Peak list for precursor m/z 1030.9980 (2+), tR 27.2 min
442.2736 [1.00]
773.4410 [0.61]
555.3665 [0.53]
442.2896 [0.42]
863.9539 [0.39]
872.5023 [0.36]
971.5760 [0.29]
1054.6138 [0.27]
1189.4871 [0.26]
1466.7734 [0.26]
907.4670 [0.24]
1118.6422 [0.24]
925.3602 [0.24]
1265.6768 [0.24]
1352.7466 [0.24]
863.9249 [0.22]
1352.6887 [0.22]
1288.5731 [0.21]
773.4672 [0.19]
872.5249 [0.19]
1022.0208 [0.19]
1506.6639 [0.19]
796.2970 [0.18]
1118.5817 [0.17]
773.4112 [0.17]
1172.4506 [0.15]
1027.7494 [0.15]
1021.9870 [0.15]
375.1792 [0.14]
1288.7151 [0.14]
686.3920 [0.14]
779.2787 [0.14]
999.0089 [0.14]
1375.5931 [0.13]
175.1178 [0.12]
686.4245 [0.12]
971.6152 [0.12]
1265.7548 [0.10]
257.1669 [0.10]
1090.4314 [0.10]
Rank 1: SC(cam)SPYNSFM(ox)VVSMLPAVR
Posterior probability: 99%
Next best: nothing close
Modified residues: carbamidomethylation on C2 and oxidation on M9; Molecular formula: C89H141N23O27S3; Monoisotopic mass: 2059.9529 Da; Bond coverage: 12 of 17; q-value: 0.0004; Measured neutral mass: 2059.981 Da; Order taken from the database: S1-C2, P4-Y5, F8-M9, P15-V17
Ions assigned:
175.1178 y1
442.2736 y4
555.3665 y5
686.3920 y6
773.4410 y7
872.5023 y8
971.5760 y9
1265.6768 y11
1352.6887 y12
1466.7734 y13
863.9249 y15²⁺
907.4670 y16²⁺
796.2970 b7
1189.4871 b10
1375.5931 b12
1054.6138 y10-CH4SO
1288.7151 y12-CH4SO
779.2787 b7-NH3
925.3602 b8-H2O
1172.4506 b10-NH3
1021.9870 p-H2O²⁺

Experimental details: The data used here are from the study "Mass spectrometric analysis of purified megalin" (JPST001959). The biological source of the sample is Rattus rattus. Conditions of this sample: extract: purified megalin with co-purified proteins. The protease used was trypsin. The spectra were recorded on TripleTOF 5600.